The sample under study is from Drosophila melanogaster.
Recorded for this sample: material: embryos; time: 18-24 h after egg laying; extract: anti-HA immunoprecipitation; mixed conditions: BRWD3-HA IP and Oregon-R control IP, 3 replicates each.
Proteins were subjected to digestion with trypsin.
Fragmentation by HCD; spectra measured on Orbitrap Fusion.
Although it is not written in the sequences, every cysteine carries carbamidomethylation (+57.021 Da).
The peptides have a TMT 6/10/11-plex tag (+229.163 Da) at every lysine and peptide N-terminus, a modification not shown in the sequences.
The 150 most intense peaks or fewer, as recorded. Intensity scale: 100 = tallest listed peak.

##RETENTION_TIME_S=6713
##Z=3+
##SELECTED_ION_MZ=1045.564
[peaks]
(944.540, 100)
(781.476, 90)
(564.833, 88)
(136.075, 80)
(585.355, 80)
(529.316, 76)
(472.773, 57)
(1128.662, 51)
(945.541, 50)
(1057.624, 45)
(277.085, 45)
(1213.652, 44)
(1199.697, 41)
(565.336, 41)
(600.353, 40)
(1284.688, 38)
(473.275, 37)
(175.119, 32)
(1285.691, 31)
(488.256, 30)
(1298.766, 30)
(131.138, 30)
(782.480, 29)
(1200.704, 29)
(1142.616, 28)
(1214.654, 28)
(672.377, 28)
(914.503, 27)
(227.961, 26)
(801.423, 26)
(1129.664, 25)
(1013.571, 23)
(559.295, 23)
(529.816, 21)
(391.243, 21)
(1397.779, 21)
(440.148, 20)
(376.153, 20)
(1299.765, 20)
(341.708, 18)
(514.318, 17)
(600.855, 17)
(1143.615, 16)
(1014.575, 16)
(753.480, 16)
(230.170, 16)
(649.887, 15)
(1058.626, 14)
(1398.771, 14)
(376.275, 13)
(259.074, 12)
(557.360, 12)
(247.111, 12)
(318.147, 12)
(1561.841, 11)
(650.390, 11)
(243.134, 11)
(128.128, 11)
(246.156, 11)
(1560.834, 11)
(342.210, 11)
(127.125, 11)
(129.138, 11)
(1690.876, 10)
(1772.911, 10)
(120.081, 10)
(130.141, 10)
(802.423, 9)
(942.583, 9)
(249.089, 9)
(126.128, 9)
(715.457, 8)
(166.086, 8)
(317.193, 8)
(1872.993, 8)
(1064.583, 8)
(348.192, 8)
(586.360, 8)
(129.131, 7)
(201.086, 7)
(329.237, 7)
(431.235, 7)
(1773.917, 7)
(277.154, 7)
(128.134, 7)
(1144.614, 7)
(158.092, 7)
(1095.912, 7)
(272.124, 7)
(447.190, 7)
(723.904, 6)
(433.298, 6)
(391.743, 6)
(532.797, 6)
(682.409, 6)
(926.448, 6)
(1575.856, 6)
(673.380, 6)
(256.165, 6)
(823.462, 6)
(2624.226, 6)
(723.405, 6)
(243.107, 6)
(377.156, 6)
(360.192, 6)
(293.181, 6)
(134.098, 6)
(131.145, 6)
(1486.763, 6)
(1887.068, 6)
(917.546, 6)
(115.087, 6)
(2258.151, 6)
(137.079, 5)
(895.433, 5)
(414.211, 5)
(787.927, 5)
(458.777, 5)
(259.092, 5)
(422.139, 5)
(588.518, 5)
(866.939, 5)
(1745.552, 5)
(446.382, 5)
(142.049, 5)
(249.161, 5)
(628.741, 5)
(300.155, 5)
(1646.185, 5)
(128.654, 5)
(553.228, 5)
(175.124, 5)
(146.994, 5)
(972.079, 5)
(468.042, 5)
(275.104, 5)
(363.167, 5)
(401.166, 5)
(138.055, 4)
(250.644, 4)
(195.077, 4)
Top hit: VGAGAPVYLAAVM[Oxidation]EYLAAEVLELAGNAAR - confident
PTMs: oxidation on M13 | Elemental formula: C138[13C]4H229N34[15N]O42S | Explained intensity: 70% | Backbone bonds with an ion: 25 of 28 | Precursor neutral mass: 3133.670 Da | Order not fixed by the main ion series: G2-G4, M13-E14
Interpreted peaks: tag reporter 126.128; tag reporter 127.125; tag reporter 128.128; tag reporter 128.134; tag reporter 129.131; tag reporter 129.138; tag reporter 130.141; tag reporter 131.138; tag reporter 131.145; Y immonium 136.075; Y immonium isotope 137.079; y1-NH3 158.092; y1 175.119; int(AE) 201.086; intact tag 230.170; int(AGN) 243.107; int(LE) 243.134; y2 246.156; int(VM[Oxidation]) 247.111; int(M[Oxidation]E-CO) 249.089; int(YL-CO) 249.161; int(LAA) 256.165; int(M[Oxidation]E-H2O) 259.074; int(AAE) 272.124; int(M[Oxidation]E) 277.085; int(YL) 277.154; int(AEV) 300.155; y3 317.193; int(AVM[Oxidation]) 318.147; b1 329.237; int(YLA) 348.192; int(PVY) 360.192; int(VM[Oxidation]E) 376.153; int(VM[Oxidation]E) isotope 377.156; y4-NH3 414.211; int(M[Oxidation]EY-H2O) 422.139; y4 431.235; int(M[Oxidation]EY) 440.148; int(AVM[Oxidation]E) 447.190; int(PVYL) 473.275; y5 488.256; b4 514.318; int(M[Oxidation]EYL) 553.228; a5 557.360; y6 559.295; b5 585.355; b5 isotope 586.360; y7 672.377; y7 isotope 673.380; b6 682.409; a7 753.480; b7 781.476; b7 isotope 782.480; y8 801.423; y8 isotope 802.423; y9 914.503; b8 944.540; b8 isotope 945.541; y10 1013.571; y10 isotope 1014.575; b9 1057.624; b9 isotope 1058.626; b10 1128.662; b10 isotope 1129.664; y11 1142.616; y11 isotope 1143.615; y11 2nd isotope 1144.614; b11 1199.697; b11 isotope 1200.704; y12 1213.652; y12 isotope 1214.654; y13 1284.688; y13 isotope 1285.691; b12 1298.766; b12 isotope 1299.765; y14 1397.779; y14 isotope 1398.771; y15 1560.834; y15 isotope 1561.841; y17-CH4SO 1772.911; y17-CH4SO isotope 1773.917